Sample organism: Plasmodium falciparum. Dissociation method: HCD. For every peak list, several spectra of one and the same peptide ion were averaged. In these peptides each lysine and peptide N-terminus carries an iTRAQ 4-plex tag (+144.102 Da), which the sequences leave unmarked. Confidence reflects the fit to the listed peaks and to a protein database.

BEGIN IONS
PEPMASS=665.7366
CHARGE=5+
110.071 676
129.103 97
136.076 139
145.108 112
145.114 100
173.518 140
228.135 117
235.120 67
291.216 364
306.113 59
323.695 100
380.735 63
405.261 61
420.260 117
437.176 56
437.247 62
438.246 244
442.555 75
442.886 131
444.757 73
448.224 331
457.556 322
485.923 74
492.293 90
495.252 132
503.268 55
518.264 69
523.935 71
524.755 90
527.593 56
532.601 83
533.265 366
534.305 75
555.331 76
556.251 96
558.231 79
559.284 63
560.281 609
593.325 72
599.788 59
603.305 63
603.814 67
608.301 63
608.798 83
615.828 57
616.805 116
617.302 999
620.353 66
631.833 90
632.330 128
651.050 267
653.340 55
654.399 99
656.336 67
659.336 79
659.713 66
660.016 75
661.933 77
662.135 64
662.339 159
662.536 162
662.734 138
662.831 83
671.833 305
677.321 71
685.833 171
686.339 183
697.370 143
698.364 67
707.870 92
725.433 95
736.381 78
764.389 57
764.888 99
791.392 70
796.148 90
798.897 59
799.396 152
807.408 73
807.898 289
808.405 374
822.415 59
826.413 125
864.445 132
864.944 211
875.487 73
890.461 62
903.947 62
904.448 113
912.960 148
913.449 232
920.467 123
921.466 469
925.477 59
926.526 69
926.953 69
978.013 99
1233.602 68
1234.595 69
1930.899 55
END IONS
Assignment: NKTQDEDNHLNLSNNNKSEYNEK
Match probability: 0.99
Also possible: none
Mods: only the fixed ones | Explained intensity: 64% | Bonds covered: 16 of 22 | From protein: Structural maintenance of chromosomes protein 3 homolog (PFD0685c, Q8I1U7) | Order not fixed by the main ion series: N1-Q4, E6-D7
Peak identities: 291.216 is y1+ +K | 420.260 is y2+ +E | 534.305 is y3+ +N | 697.370 is y4+ +Y | 826.413 is y5+ +E | 913.449 is y6+ +S | 593.325 is y7++ +K | 764.389 is y10++ +NNN | 807.898 is y11++ +S | 864.445 is y12++ +L | 921.466 is y13++ +N | 978.013 is y14++ +L | 380.735 is b4++ | 875.487 is b5+ +D | 438.246 is b5++ | 560.281 is b7++ +ED | 1233.602 is b8+ +N | 617.302 is b8++ | 685.833 is b9++ +H | 457.556 is b9+++ | 495.252 is b10+++ +L | 799.396 is b11++ +N | 533.265 is b11+++ | 808.405 is y5-H2O+ | 448.224 is y6-H2O++ | 698.364 is y9-H2O++ | 798.897 is y11-H2O++ | 912.960 is y13-NH3++ | 608.301 is b8-H2O++ | 608.798 is b8-NH3++ | 677.321 is b9-NH3++ | 890.461 is b13-H2O++ | 662.135 is prec-H2O^5 | 662.339 is prec-NH3^5 | 228.135 is internal-LN | 110.071 is imm H | 136.076 is imm Y | 145.108 is cleaved tag | 662.536 is prec-NH3^5 isotope | 662.734 is prec-NH3^5 2nd isotope | 686.339 is b9++ isotope | 764.888 is y10++ isotope | 864.944 is y12++ isotope | 1234.595 is b8+ isotope